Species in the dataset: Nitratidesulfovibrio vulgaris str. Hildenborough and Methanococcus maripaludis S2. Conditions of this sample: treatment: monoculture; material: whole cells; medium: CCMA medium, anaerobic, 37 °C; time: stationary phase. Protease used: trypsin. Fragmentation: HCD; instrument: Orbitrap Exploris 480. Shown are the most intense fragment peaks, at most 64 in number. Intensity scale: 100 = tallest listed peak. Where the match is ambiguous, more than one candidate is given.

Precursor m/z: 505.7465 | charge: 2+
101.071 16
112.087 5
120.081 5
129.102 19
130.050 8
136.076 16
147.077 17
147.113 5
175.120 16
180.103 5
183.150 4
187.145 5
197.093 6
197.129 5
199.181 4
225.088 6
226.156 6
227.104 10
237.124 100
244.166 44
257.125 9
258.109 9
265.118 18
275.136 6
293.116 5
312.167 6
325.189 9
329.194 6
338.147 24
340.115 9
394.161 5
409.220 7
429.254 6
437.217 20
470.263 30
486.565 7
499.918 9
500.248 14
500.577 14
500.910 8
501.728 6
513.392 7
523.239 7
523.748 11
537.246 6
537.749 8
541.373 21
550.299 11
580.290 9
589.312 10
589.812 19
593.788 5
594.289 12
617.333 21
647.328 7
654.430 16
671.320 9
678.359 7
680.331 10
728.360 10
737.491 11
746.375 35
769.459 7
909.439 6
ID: TYEFPEPK, very strong, 99%
PTMs: none
Monoisotopic mass: 1009.4757 Da
Matched intensity: 40%
Bond coverage: 6 of 7
Interpreted peaks:
101.071 16 none
112.087 5 none
120.081 5 imm. F
129.102 19 y1-H2O+
130.050 8 none
136.076 16 imm. Y
147.077 17 none
147.113 5 y1+
175.120 16 none
180.103 5 none
183.150 4 none
187.145 5 none
197.093 6 none
197.129 5 none
199.181 4 none
225.088 6 none
226.156 6 y2-H2O+
227.104 10 none
237.124 100 a2+
244.166 44 y2+
257.125 9 none
258.109 9 none
265.118 18 b2+
275.136 6 none
293.116 5 none
312.167 6 none
325.189 9 none
329.194 6 none
338.147 24 none
340.115 9 none
394.161 5 b3+
409.220 7 none
429.254 6 none
437.217 20 none
470.263 30 y4+
486.565 7 none
499.918 9 none
500.248 14 none
500.577 14 none
500.910 8 none
501.728 6 none
513.392 7 none
523.239 7 none
523.748 11 none
537.246 6 none
537.749 8 none
541.373 21 none
550.299 11 none
580.290 9 none
589.312 10 none
589.812 19 none
593.788 5 none
594.289 12 none
617.333 21 y5+
647.328 7 none
654.430 16 none
671.320 9 none
678.359 7 none
680.331 10 none
728.360 10 y6-H2O+
737.491 11 none
746.375 35 y6+
769.459 7 none
909.439 6 y7+